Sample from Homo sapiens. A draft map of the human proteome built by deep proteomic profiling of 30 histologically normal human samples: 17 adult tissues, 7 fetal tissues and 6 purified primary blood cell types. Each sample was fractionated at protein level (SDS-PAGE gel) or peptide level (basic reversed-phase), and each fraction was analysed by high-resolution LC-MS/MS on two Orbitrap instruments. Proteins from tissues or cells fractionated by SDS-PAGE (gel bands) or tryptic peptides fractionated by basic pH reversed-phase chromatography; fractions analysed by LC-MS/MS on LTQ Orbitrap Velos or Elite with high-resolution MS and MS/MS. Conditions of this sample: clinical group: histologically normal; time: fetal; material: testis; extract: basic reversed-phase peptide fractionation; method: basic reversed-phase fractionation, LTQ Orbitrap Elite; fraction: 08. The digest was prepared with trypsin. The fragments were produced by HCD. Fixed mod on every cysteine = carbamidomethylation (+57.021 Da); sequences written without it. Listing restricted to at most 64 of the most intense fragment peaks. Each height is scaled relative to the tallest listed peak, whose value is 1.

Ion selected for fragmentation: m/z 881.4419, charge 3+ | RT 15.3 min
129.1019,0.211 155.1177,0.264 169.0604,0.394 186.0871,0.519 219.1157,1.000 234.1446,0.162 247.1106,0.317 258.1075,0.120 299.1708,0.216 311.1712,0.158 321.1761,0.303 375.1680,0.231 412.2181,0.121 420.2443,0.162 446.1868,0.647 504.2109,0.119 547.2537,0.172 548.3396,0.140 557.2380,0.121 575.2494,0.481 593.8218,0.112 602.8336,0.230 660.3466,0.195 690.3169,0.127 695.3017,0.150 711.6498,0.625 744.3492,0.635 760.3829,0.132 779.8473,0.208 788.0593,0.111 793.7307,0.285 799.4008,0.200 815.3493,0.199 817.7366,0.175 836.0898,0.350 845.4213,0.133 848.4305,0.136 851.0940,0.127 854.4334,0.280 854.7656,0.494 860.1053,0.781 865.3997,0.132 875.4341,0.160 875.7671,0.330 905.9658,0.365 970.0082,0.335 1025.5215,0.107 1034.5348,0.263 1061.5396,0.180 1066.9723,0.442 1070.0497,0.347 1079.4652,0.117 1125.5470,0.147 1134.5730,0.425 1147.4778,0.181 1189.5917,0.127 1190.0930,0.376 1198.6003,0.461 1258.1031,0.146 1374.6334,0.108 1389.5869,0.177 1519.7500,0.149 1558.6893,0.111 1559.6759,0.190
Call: M[Oxidation]VQEAEKYKAEDEKQRDKVSSK (confidence 99%)
Modifications: oxidation on M1
Formula: C110H184N32O41S
Share of listed intensity explained: 51%
Backbone bonds with an ion: 13 of 21
Observed mass: 2641.304 Da
Stretches of unproven order: M1-V2, Y8-K9, A10-E11, E13-D17, S21-K22
Peak assignments: y1-H2O = 129.1019, a2 = 219.1157, y2 = 234.1446, b2 = 247.1106, internal QE = 258.1075, b3-CH4SO = 311.1712, y3 = 321.1761, b3 = 375.1680, y4 = 420.2443, b4 = 504.2109, a5 = 547.2537, y5 = 548.3396, b5-H2O = 557.2380, b5 = 575.2494, y10++ = 602.8336, y11++ = 660.3466, y13++ = 760.3829, y20+++ = 799.4008, prec-CH4SO+++ = 860.1053, prec-H2O+++ = 875.4341, prec-NH3+++ = 875.7671, y15++ = 905.9658, y16++ = 970.0082, y17-H2O++ = 1025.5215, y17++ = 1034.5348, y18-NH3++ = 1061.5396, y18++ = 1070.0497, y19++ = 1134.5730, y20-H2O++ = 1189.5917, y20-NH3++ = 1190.0930, y20++ = 1198.6003